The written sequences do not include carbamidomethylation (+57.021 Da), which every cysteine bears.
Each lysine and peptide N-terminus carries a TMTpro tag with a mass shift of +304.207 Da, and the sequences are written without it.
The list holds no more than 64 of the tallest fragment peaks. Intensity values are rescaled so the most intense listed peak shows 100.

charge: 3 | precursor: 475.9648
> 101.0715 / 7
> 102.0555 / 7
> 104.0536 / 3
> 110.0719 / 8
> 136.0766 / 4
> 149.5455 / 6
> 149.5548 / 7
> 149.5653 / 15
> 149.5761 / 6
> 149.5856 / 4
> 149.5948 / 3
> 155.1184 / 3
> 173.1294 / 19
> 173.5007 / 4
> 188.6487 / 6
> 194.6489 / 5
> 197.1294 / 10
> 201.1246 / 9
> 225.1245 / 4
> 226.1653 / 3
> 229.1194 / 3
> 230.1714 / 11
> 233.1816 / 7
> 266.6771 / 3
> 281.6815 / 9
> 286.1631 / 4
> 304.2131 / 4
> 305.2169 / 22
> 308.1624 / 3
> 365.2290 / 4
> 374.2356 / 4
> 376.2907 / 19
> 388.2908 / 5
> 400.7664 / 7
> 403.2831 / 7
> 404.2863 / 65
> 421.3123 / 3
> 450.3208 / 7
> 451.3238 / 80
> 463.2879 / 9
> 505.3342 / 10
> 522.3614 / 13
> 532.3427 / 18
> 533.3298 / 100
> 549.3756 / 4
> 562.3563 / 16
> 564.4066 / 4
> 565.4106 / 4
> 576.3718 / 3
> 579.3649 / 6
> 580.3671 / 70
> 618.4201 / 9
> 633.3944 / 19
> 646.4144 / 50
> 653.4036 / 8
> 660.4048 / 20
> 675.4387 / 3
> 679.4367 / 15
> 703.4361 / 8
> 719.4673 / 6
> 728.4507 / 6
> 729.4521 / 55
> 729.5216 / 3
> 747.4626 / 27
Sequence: VEITVEK
Est. probability: 80%
Runners-up: VELTVEK [15%]
Precursor neutral mass: 1424.873 Da
Peak annotations under the best match: b2 (533.3298), y1 (451.3238), y2 (580.3671), b1 (404.2863), b4-H2O (729.4521), b3 (646.4144), b4 (747.4626), whole tag (305.2169), a1 (376.2907), internal TV-CO (173.1294), y2-H2O (562.3563), y3 (679.4367), a2 (505.3342), a3 (618.4201), y2-H2O^2 (281.6815), internal TV (201.1246), imm(E) (102.0555), a4 (719.4673), internal VE (229.1194), y1^2 (226.1653)

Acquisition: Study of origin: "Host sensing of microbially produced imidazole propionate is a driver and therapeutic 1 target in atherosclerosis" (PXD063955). organism=Mus musculus. Protease: trypsin. Instrument: Orbitrap Fusion (fragmentation by HCD).